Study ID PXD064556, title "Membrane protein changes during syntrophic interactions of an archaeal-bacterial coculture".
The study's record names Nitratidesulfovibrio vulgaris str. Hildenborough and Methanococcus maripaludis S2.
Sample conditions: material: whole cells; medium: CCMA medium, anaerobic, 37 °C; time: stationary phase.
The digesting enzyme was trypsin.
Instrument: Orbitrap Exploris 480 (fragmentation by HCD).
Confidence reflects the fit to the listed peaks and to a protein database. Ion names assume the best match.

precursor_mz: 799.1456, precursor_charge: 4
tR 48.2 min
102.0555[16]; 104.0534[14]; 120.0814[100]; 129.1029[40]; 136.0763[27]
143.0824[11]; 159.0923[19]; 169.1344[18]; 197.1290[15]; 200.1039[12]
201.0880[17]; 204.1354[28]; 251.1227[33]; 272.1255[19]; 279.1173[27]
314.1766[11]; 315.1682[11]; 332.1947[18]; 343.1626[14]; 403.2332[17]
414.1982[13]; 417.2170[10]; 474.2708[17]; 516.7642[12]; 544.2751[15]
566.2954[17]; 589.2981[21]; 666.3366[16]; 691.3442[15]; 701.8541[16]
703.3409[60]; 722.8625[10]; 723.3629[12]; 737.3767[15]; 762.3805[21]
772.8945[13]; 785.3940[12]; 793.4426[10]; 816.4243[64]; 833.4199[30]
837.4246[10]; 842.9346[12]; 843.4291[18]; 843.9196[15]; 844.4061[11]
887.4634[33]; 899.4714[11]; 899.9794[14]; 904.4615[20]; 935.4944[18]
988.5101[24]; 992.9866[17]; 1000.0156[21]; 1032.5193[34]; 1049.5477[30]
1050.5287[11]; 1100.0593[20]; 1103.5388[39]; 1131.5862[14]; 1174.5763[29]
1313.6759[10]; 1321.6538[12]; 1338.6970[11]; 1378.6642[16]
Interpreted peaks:
102.0555 → E immonium
120.0814 → F immonium
129.1029 → y1-H2O
143.0824 → internal AA
200.1039 → internal AQ
201.0880 → internal AE
204.1354 → y2
272.1255 → internal AEA
315.1682 → y3-NH3
332.1947 → y3
343.1626 → internal LND
403.2332 → y4
414.1982 → internal ALND
417.2170 → b9²⁺
474.2708 → y5
516.7642 → b11²⁺
544.2751 → b6
566.2954 → b12²⁺
589.2981 → y6
666.3366 → b14²⁺
691.3442 → b7
701.8541 → b15²⁺
703.3409 → y7
737.3767 → b16²⁺
762.3805 → b8
772.8945 → b17²⁺
816.4243 → y8
833.4199 → b9
887.4634 → y9
904.4615 → b10
988.5101 → y10
1032.5193 → b11
1103.5388 → y11
1131.5862 → b12
1174.5763 → y12
1321.6538 → y13
1378.6642 → y14
Sequence: AKSDAAFAAAQVAEAAAAEAGFADTALNDAAQGK
Reliability: 99%
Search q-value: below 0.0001; From protein: UPF0324 membrane protein DVU_0943 (DVU_0943, Q72DI6); Residues: 138-171; Organism: Nitratidesulfovibrio vulgaris